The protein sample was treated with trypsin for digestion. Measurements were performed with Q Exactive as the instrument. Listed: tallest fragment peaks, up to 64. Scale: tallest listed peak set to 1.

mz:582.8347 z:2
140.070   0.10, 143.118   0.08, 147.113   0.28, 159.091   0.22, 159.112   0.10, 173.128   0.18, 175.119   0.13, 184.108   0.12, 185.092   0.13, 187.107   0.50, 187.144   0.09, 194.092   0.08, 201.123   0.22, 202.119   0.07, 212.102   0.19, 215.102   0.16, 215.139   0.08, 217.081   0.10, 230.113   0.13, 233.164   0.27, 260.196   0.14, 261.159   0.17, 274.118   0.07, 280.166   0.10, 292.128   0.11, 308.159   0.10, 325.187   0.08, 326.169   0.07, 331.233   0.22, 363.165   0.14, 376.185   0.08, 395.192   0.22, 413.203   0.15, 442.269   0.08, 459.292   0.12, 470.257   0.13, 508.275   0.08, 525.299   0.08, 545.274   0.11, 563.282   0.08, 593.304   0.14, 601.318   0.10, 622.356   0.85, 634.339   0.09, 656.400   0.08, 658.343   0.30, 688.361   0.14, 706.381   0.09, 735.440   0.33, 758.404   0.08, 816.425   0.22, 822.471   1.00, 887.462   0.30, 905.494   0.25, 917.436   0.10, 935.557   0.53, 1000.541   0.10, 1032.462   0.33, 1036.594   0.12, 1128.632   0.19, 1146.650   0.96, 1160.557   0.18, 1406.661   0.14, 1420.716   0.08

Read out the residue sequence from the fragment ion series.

Charge 2+ and m/z 582.8347 put the neutral mass of the precursor at 1163.655 Da.

y ions read from the C-terminal end; the starting point is water plus a proton (19.018):
y1 147.113: +128.095 = K
y2 260.196: +113.083 = L/I
y3 331.233: +71.037 = A
y4 459.292: +128.059 = Q
y5 622.356: +163.064 = Y
y6 735.440: +113.084 = L/I
y7 822.471: +87.031 = S
y8 935.557: +113.086 = L/I
y9 1036.594: +101.037 = T
From the end of the y ladder to the whole peptide (MH+): 128.07 = Q

b series, read from the N-terminus, beginning at a proton (1.007):
b2 230.113: +229.106 = a gap that fits Q + T (order open)
b? 706.381: +476.268 = an unresolved gap

We match the spectrum to QTLSIYQALK, calculated mass 1163.655 Da. The ladders do not distinguish L from I.

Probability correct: 0.99
Annotated peaks:
822.471 y7
622.356 y5
935.557 y8
735.440 y6
887.462 b8-H2O
147.113 y1
331.233 y3
816.425 b7-H2O
201.123 int LS
212.102 b2-H2O
173.128 int LS-CO
413.203 b4-NH3
363.165 int YQA
688.361 b6-H2O
260.196 y2
230.113 b2
459.292 y4
1036.594 y9
292.128 int YQ
1000.541 b9-H2O
706.381 b6
187.144 int TL-CO
525.299 b5-H2O
215.139 int TL
325.187 b3-H2O
442.269 y4-NH3
202.119 a2
326.169 b3-NH3